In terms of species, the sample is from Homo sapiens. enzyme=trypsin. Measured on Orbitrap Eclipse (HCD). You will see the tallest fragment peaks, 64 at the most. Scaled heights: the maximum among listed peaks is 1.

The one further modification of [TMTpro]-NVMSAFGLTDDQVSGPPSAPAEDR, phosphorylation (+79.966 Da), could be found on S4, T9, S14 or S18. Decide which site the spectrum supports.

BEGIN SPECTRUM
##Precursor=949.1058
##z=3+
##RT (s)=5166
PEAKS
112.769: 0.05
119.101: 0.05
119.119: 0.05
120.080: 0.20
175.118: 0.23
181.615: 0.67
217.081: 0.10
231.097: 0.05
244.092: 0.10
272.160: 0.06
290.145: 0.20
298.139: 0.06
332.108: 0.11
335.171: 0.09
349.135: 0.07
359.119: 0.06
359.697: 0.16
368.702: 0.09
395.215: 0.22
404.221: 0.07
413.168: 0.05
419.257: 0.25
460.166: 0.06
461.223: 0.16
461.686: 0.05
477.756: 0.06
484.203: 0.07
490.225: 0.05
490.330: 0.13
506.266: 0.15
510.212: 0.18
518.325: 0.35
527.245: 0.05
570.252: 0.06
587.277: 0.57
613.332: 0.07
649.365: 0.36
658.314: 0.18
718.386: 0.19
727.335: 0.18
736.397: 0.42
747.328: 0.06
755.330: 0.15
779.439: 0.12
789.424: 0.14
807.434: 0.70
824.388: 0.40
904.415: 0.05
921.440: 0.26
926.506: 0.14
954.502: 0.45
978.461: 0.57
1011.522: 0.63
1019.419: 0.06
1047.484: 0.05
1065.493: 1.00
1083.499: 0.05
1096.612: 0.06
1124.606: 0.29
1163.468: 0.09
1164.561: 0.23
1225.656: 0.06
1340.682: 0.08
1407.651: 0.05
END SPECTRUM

The ion evidence from y8++ at 461.686, y9++ at 510.212 and y9+ at 1019.419 matches a modified S18 and not a modification on S14. S18 fits y9++ at 510.212, y11+ at 1163.468 and b10+ at 1340.682; the alternative, T9, fails to. Agreement with b5+ at 807.434, b6+ at 954.502 and b7+ at 1011.522 is found for S18 but not for S4. S18 is the site: [TMTpro]-NVMSAFGLTDDQVSGPPS[Phospho]APAEDR.

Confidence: 0.99
Fragment annotation:
imm. F: 120.08
y1+: 175.12
internal-TD: 217.08
internal-DQ: 244.09
internal-GLT: 272.16
y2+: 290.15
internal-PAE: 298.14
internal-TDD: 332.11
internal-DDQ: 359.12
internal-PAED: 413.17
b1+: 419.26
internal-TDDQ: 460.17
y9-H3PO4++: 461.22
y8++: 461.69
y4+: 490.23
a2+: 490.33
y9++: 510.21
b2+: 518.33
y5-NH3+: 570.25
y5+: 587.28
b3+: 649.37
y6+: 658.31
b4-H2O+: 718.39
y7-H3PO4+: 727.34
b4+: 736.40
a5+: 779.44
b5-H2O+: 789.42
b5+: 807.43
y8-H3PO4+: 824.39
y9-H3PO4+: 921.44
a6+: 926.51
b6+: 954.50
y10-H3PO4+: 978.46
b7+: 1011.52
y9+: 1019.42
y11-H3PO4+: 1065.49
a8+: 1096.61
b8+: 1124.61
y11+: 1163.47
y12-H3PO4+: 1164.56
b9+: 1225.66
b10+: 1340.68
y14-H3PO4+: 1407.65